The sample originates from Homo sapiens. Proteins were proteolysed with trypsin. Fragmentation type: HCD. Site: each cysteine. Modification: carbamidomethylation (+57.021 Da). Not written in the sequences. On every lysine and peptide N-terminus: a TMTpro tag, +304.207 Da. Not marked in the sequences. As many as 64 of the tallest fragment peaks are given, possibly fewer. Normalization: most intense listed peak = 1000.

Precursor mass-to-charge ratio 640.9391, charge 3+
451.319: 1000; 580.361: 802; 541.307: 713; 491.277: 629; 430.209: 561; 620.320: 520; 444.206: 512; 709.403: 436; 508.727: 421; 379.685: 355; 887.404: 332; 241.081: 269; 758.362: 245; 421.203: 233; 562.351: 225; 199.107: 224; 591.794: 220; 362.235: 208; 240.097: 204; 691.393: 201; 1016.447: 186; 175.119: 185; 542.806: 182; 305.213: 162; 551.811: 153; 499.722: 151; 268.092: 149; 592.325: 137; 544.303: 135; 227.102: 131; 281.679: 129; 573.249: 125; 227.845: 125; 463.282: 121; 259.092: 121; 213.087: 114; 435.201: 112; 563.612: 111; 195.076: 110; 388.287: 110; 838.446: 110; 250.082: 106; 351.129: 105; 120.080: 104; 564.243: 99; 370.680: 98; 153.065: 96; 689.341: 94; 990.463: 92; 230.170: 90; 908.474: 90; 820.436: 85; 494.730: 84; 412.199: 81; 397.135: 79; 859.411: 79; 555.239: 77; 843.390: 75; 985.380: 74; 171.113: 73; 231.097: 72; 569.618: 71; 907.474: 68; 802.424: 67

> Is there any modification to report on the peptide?
Yes. Modification entry: phosphorylation on S4 and phosphorylation on S5.

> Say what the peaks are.
451.32 y1 +K
580.36 y2 +E
709.40 y3 +E
838.45 y4 +E
362.24 b1 +G
491.28 b2 +E
620.32 b3 +E
562.35 y2-H2O
281.68 y2-H2O++
691.39 y3-H2O
820.44 y4-H2O
689.34 b4-H3PO4
985.38 b6-H3PO4
463.28 a2
592.33 a3
305.21 whole tag

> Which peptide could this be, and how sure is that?
- GEES(+79.97)S(+79.97)EEEEK: very high, 99%